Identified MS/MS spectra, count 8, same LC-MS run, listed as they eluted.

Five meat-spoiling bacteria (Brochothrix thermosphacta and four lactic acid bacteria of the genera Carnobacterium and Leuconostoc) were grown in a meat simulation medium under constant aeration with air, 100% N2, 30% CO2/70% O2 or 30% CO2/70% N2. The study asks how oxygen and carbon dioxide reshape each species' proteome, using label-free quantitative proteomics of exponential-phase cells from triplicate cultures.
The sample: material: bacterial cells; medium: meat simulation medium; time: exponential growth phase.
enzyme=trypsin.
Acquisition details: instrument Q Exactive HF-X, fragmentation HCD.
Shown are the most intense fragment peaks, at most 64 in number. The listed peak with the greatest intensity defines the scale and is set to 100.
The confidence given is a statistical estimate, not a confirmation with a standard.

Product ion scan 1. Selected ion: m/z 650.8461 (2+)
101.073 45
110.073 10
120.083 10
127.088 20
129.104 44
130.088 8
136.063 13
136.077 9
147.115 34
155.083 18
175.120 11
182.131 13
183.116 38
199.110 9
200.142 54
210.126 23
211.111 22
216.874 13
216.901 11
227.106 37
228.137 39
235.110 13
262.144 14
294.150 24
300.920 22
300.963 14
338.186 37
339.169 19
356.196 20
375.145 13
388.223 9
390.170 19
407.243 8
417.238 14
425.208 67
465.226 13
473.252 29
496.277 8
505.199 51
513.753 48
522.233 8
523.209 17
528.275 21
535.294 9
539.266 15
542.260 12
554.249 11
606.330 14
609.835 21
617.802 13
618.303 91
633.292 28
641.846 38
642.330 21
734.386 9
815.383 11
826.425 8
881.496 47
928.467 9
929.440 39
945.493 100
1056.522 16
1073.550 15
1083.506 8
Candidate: QVQPNQAQIM(+15.99)K
Probability: 0.99
Precursor error: +13.2 ppm
Backbone bonds with an ion: 8 of 10
Measured neutral mass: 1299.678 Da
Residues the ladder does not order: Q1-V2, P4-N5
Peak labels:
147.115	y1
294.150	y2
407.243	y3
535.294	y4
606.330	y5
734.386	y6
945.493	y8
473.252	y8^2+
1073.550	y9
228.137	b2
356.196	b3
129.104	y1-H2O
130.088	y1-NH3
881.496	y8-CH4SO
928.467	y8-NH3
1056.522	y9-NH3
210.126	b2-H2O
211.111	b2-NH3
338.186	b3-H2O
339.169	b3-NH3
101.073	a1
200.142	a2
641.846	precursor-H2O^2+
642.330	precursor-NH3^2+
539.266	int. PNQAQ

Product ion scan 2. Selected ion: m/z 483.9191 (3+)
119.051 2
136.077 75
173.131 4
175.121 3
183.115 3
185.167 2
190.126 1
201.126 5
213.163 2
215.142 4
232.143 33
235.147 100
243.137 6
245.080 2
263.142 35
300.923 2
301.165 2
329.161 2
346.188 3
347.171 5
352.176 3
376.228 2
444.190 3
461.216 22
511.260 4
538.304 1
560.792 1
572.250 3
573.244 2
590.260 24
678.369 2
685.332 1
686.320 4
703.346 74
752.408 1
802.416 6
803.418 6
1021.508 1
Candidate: EVTVDEVNAAM(+15.99)KK
Probability: 0.90
Precursor error: +12.0 ppm
Backbone bonds with an ion: 3 of 12
Measured neutral mass: 1448.735 Da
Residues the ladder does not order: E1-T3, D5-V7, N8-K13
Peak labels:
678.369	y6
1021.508	y9
511.260	y9^2+
560.792	y10^2+
201.126	a2

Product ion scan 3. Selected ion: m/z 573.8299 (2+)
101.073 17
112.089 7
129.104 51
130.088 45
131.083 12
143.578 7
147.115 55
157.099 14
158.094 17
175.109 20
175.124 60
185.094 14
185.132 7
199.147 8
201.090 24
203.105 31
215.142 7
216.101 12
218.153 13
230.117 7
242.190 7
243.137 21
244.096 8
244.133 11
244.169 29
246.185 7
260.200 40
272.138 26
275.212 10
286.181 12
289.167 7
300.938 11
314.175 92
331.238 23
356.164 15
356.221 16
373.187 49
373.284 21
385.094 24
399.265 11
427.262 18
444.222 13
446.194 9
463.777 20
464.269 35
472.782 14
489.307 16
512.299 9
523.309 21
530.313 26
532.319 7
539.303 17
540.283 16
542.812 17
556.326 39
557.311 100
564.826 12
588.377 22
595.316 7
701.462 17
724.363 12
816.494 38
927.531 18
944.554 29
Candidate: TTQDLVDKVK
Probability: 0.99
Precursor error: +14.0 ppm
Backbone bonds with an ion: 8 of 9
Measured neutral mass: 1145.645 Da
Residues the ladder does not order: D7-K8
Peak labels:
147.115	y1
246.185	y2
489.307	y4
588.377	y5
701.462	y6
816.494	y7
944.554	y8
472.782	y8^2+
523.309	y9^2+
203.105	b2
446.194	b4
129.104	y1-H2O
130.088	y1-NH3
286.181	y5-NH3^2+
927.531	y8-NH3
463.777	y8-H2O^2+
464.269	y8-NH3^2+
185.094	b2-H2O
175.109	a2
564.826	precursor-H2O^2+
101.073	immonium Q

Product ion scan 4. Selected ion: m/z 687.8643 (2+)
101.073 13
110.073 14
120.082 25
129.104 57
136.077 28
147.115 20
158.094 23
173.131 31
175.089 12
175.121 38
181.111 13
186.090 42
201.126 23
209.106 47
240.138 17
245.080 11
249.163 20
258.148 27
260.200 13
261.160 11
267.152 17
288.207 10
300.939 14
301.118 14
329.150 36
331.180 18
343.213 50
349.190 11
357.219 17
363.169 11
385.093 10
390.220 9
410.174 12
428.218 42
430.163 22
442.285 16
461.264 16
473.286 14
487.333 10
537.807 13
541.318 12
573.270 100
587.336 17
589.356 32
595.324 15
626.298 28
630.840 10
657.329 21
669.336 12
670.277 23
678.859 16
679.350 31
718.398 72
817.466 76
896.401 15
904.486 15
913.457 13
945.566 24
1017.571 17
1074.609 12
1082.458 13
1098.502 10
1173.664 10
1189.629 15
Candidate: NADEKVEFVPAR
Probability: 0.99
Precursor error: +14.6 ppm
Backbone bonds with an ion: 10 of 11
Measured neutral mass: 1373.714 Da
Residues the ladder does not order: P10-A11
Peak labels:
175.121	y1
343.213	y3
442.285	y4
589.356	y5
718.398	y6
817.466	y7
945.566	y8
473.286	y8^2+
1074.609	y9
537.807	y9^2+
1189.629	y10
595.324	y10^2+
630.840	y11^2+
186.090	b2
301.118	b3
430.163	b4
657.329	b6
158.094	a2
678.859	precursor-H2O^2+
679.350	precursor-NH3^2+
120.082	immonium F
Probable second peptide in the scan: TVGVISEDKIQGK (2+, m/z 687.39): y1 147.115, b2 201.126, b3 258.148, b4 357.219, y8 904.486, y9 1017.571, y11 1173.664

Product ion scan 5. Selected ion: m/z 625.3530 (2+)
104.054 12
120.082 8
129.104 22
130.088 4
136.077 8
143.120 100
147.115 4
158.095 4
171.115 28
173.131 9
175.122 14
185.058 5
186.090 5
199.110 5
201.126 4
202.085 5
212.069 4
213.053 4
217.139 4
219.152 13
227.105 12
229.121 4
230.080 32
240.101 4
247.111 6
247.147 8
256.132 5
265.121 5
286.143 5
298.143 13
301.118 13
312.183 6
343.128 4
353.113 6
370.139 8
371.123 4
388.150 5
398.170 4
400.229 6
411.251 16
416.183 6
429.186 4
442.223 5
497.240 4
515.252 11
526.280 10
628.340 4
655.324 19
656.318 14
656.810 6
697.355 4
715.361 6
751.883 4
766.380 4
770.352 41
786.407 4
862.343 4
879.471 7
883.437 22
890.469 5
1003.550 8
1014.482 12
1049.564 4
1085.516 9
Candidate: FVIDTTGQQLK
Probability: 0.90
Precursor error: +16.0 ppm
Backbone bonds with an ion: 3 of 10
Measured neutral mass: 1248.691 Da
Residues the ladder does not order: F1-V2, D4-L10
Peak labels:
147.115	y1
890.469	y8
1003.550	y9
247.147	b2
129.104	y1-H2O
130.088	y1-NH3
219.152	a2
120.082	immonium F

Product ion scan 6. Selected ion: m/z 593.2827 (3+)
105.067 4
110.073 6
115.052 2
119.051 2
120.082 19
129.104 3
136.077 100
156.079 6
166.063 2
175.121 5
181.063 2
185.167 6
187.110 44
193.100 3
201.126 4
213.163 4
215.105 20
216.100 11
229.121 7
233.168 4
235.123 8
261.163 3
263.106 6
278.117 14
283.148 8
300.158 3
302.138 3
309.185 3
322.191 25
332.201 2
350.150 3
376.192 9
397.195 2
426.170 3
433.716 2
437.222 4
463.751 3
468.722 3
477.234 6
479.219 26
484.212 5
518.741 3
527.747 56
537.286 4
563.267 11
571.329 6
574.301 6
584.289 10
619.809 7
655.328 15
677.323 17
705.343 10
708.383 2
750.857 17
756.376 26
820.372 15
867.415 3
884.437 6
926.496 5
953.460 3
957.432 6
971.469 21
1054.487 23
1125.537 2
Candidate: GGYFDLAPHDMGENVR
Probability: 0.90
Precursor error: +21.0 ppm
Backbone bonds with an ion: 11 of 15
Measured neutral mass: 1776.826 Da
Residues the ladder does not order: G12-V15
Peak labels:
175.121	y1
574.301	y5
705.343	y6
820.372	y7
957.432	y8
479.219	y8^2+
1054.487	y9
527.747	y9^2+
563.267	y10^2+
619.809	y11^2+
677.323	y12^2+
750.857	y13^2+
115.052	b2
278.117	b3
518.741	y9-H2O^2+
201.126	int. DL-CO
229.121	int. DL
235.123	int. PH
263.106	int. FD
300.158	int. DLA
350.150	int. PHD
376.192	int. FDL
426.170	int. YFD
110.073	immonium H
120.082	immonium F
136.077	immonium Y
Probable second peptide in the scan: DVSQTAFDFR (2+, m/z 593.29): b2 215.105, b3 302.138, y2 322.191, y3 437.222, y4 584.289, y5 655.328, y6 756.376, y7 884.437, y8 971.469

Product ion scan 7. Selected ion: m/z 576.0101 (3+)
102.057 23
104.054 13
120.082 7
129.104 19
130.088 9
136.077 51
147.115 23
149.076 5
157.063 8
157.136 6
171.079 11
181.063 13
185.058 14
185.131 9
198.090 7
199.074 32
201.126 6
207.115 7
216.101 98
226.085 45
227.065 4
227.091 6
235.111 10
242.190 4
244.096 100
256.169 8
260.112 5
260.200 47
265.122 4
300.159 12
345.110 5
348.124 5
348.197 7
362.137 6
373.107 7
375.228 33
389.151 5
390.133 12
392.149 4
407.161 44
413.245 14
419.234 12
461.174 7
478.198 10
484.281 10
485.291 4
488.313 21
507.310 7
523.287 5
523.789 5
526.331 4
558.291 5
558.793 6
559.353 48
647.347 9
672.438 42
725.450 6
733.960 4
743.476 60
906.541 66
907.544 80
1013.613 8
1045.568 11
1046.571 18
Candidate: MQQIVLPIKDSNVLK
Probability: 0.90
Precursor error: +13.1 ppm
Backbone bonds with an ion: 5 of 14
Measured neutral mass: 1725.008 Da
Residues the ladder does not order: M1-Q2, Q3-L6, P7-K9, D10-V13
Peak labels:
147.115	y1
260.200	y2
1013.613	y9
507.310	y9^2+
733.960	y13^2+
260.112	b2
526.331	b9^2+
129.104	y1-H2O
130.088	y1-NH3
242.190	y2-H2O
725.450	y13-NH3^2+
104.054	immonium M
Probable second peptide in the scan: NEYALAIDLK (2+, m/z 575.32): b2 244.096, y3 375.228, b3 407.161, b4 478.198, y4 488.313, y5 559.353, y6 672.438, y7 743.476, y8 906.541

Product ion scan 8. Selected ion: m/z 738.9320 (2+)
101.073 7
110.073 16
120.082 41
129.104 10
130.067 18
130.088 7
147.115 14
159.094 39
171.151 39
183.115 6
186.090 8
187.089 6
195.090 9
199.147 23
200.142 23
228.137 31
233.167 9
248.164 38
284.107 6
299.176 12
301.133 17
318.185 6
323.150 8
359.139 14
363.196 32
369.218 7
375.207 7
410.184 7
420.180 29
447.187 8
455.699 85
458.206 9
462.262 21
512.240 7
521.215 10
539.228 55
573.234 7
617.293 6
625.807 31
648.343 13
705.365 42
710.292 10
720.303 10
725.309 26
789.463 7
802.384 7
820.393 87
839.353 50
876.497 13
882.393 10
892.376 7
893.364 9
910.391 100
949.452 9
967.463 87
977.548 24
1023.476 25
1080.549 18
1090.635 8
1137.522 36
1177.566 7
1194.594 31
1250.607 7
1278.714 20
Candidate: VVSTLTSGVEMLLK
Probability: 0.90
Precursor error: +15.2 ppm
Backbone bonds with an ion: 6 of 13
Measured neutral mass: 1475.849 Da
Residues the ladder does not order: S3-T4, G8-L13
Peak labels:
147.115	y1
789.463	y7
876.497	y8
977.548	y9
1090.635	y10
1278.714	y12
199.147	b2
129.104	y1-H2O
130.088	y1-NH3
369.218	b4-H2O
171.151	a2